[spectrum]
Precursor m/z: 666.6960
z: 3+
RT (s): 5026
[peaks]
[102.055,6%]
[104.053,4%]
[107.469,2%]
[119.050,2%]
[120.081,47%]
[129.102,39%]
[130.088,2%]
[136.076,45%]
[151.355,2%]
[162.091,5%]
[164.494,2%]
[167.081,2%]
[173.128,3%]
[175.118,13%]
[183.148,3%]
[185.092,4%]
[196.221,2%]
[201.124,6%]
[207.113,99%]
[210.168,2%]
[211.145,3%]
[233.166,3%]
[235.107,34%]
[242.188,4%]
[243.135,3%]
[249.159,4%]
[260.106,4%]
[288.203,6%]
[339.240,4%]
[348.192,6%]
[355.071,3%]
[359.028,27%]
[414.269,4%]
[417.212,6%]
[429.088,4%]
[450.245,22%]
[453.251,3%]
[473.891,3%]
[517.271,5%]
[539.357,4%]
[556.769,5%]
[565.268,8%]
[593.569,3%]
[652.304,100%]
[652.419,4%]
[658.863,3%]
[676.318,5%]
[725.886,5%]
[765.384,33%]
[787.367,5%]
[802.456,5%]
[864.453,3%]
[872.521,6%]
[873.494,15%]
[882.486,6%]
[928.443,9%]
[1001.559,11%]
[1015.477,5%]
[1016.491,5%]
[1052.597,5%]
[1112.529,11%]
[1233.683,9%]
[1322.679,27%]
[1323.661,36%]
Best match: SFLSIKPLPSYISDFQR
Certainty: almost certain, 99%
Also possible: none found
Formula: C94H144N22O26; Monoisotopic mass: 1997.0622 Da; Precursor mass error: +2.0 ppm; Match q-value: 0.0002; From protein: Dynein heavy chain at 16F (Dhc16F, Q9VWZ3); Species: Drosophila melanogaster; Observed mass: 1997.066 Da; Order not shown by the fragments: S1-F2, S4-I5, P7-L8, F15-Q16
Explained peaks:
ion	m/z
immonium F	120.081
immonium Y	136.076
internal-PS-18	167.081
internal-LS-28	173.128
y1	175.118
internal-PL-28	183.148
internal-PS	185.092
internal-LS	201.124
a2	207.113
internal-PL	211.145
b2	235.107
internal-IK	242.188
internal-IKP	339.240
b3	348.192
b4-18	417.212
y3	450.245
y9^2+	556.769
y4	565.268
y5	652.304
y12^2+	725.886
y6	765.384
y15-18^2+	873.494
y15^2+	882.486
y7	928.443
y8	1015.477
b10-18	1052.597
y9	1112.529
b11	1233.683
y11	1322.679

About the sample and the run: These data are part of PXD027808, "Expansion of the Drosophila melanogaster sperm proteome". Sample from Drosophila melanogaster. The sample: strain: w1118; material: sperm from seminal vesicles; time: 7 days old; medium: cornmeal medium. Proteins were proteolysed with trypsin. The instrument in this experiment was Q Exactive.